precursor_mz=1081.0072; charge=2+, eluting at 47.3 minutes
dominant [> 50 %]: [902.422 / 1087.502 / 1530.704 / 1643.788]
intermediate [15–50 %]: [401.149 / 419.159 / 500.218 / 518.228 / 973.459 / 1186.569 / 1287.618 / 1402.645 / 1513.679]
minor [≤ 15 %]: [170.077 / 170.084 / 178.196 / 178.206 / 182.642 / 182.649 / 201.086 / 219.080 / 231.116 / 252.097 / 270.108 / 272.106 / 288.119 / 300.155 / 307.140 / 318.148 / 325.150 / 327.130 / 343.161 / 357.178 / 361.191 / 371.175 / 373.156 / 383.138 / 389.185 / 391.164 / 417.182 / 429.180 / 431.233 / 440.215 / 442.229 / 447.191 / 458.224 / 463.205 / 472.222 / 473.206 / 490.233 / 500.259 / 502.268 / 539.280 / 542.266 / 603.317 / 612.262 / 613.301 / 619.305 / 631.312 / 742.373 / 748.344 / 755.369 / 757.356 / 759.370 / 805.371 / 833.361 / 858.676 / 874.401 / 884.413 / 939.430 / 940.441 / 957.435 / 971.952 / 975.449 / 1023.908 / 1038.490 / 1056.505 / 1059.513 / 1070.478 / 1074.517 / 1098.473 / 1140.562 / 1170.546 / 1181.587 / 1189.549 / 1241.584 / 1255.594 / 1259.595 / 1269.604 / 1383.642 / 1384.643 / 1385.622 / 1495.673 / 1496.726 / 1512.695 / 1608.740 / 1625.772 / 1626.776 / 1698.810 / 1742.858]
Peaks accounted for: y4 (463.205); y5 (619.305); y6 (748.344); y7 (805.371); y8 (902.422); y9 (973.459); y10 (1087.502); y11 (1186.569); y12 (1287.618); y13 (1402.645); y14 (1530.704); y15 (1643.788); y16 (1742.858); b2 (201.086); b3 (288.119); b4 (419.159); b5 (518.228); b6 (631.312); b7 (759.370); b8 (874.401); b9 (975.449); b10 (1074.517); b12 (1259.595); b16 (1698.810); y8-18 (884.413); y10-17 (1070.478); y12-18 (1269.604); y13-18 (1384.643); y13-17 (1385.622); y14-18 (1512.695); y14-17 (1513.679); y15-18 (1625.772); y15-17 (1626.776); b3-18 (270.108); b4-18 (401.149); b5-18 (500.218); b6-18 (613.301); b9-18 (957.435); b10-18 (1056.505); b11-18 (1170.546); b12-18 (1241.584); a4 (391.164); a5 (490.233); a6 (603.317); internal SM (219.080); internal MV (231.116); internal SMV (318.148); internal IQD (357.178); internal ASMV (389.185); internal SMVI (431.233); internal IQDT (458.224)
Best match: EASMVIQDTVNAPGERISDE, 99%
PTMs: none
Calculated mass: 2160.0005 Da
Share of listed intensity explained: 83%
Bonds covered: 15 of 19
Source protein: Uncharacterized protein (LOC112285801, A9SSU4)
Location: 616-635
Order not fixed by the main ion series: E1-A2, I17-E20

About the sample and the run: This sample is of Physcomitrium patens origin. Experimental condition: material: gametophore; extract: endogenous peptides. A protease was not used on the sample before the peptides were measured. The instrument in this experiment was Q Exactive HF; ions were fragmented by HCD.